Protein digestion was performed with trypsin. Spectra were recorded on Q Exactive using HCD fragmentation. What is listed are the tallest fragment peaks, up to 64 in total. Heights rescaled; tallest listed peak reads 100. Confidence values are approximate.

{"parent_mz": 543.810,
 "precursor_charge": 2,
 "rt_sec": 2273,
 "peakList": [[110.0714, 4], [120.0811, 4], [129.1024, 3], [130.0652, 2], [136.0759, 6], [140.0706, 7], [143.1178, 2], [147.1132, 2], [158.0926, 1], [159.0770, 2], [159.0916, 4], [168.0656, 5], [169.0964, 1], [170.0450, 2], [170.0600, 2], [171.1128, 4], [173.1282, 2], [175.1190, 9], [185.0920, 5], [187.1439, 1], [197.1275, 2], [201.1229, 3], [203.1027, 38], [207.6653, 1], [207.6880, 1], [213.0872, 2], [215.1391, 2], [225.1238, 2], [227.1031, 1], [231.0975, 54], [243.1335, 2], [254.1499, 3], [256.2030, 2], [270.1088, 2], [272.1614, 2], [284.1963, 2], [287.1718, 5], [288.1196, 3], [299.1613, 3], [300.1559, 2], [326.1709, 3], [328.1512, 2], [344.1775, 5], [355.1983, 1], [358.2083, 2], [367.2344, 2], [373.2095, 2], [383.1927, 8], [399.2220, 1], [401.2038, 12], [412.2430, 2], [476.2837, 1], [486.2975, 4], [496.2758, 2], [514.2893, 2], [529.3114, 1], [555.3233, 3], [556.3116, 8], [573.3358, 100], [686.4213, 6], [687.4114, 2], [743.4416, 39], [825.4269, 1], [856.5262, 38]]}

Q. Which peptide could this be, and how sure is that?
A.
  TELGIPTSIR, probability 99%

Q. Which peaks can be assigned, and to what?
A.
* 573.34 = y_5
* 231.10 = b_2
* 743.44 = y_7
* 203.10 = a_2
* 856.53 = y_8
* 401.20 = b_4
* 175.12 = y_1
* 556.31 = y_5-NH3
* 383.19 = b_4-H2O
* 686.42 = y_6
* 287.17 = y_5²⁺
* 171.11 = int LG
* 201.12 = int SI
* 326.17 = b_3-H2O
* 555.32 = y_5-H2O
* 215.14 = int EL-CO
* 213.09 = b_2-H2O
* 300.16 = int ELG
* 496.28 = b_5-H2O
* 358.21 = y_3-NH3
* 143.12 = int LG-CO
* 373.21 = a_4
* 514.29 = b_5
* 173.13 = int SI-CO
* 225.12 = int EL-H2O
* 284.20 = int LGI
* 243.13 = int EL
* 476.28 = y_4
* 399.22 = int IPTS
* 158.09 = y_1-NH3

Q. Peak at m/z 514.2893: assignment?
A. You are looking at b_5 at m/z 514.2893, which corresponds to the first 5 residues (TELGI), charge 1+.

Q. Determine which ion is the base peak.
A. Ion: y_5. m/z: 573.3358. Corresponds to the last 5 residues (PTSIR), charge 1+.